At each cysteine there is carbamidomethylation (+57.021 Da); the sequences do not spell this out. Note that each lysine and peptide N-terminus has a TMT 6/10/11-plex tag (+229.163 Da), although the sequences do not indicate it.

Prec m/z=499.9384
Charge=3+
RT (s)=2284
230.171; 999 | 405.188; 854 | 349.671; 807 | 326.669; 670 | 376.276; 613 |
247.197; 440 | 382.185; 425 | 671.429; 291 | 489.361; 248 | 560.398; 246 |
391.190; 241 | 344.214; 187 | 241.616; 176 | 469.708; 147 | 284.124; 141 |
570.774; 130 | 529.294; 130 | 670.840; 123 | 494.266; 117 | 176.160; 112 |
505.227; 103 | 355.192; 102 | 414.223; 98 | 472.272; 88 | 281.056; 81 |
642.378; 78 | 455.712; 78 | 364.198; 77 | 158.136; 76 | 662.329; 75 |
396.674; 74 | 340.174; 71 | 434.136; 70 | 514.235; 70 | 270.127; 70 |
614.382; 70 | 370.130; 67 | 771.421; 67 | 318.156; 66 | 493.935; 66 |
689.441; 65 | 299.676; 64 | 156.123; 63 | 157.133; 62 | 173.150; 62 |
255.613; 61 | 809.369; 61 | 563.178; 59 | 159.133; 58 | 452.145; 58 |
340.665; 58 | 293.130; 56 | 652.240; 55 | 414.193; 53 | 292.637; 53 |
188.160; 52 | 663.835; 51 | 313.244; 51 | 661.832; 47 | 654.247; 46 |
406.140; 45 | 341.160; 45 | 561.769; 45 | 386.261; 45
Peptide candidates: {"NQGIEEALK with a calcium ion in place of two protons (+37.947 Da); the site is not settled": "probable, 90%"}
Protein's organism: Mus musculus | Precursor neutral mass: 1496.793 Da
Ion assignments: 230.171 -> cleaved tag | 376.276 -> y_1 | 671.429 -> y_4-H2O | 489.361 -> y_2 | 560.398 -> y_3 | 344.214 -> b_1 | 529.294 -> b_3 | 494.266 -> parent-NH3³⁺ | 472.272 -> b_2 | 642.378 -> b_4 | 614.382 -> a_4 | 493.935 -> parent-H2O³⁺ | 689.441 -> y_4 | 809.369 -> b_5

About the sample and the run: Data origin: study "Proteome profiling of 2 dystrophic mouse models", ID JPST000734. The sample material stems from Mus musculus. Sample conditions: strain: C57BL/6 background; material: tibialis anterior muscle; health: mixed: healthy and Duchenne muscular dystrophy models; time: 16 weeks of age; multiplexed genotypes: wild type, mdx, mdx52 (3 mice each); fraction: IEF fraction 53. enzyme=trypsin. Setup: Q Exactive, HCD.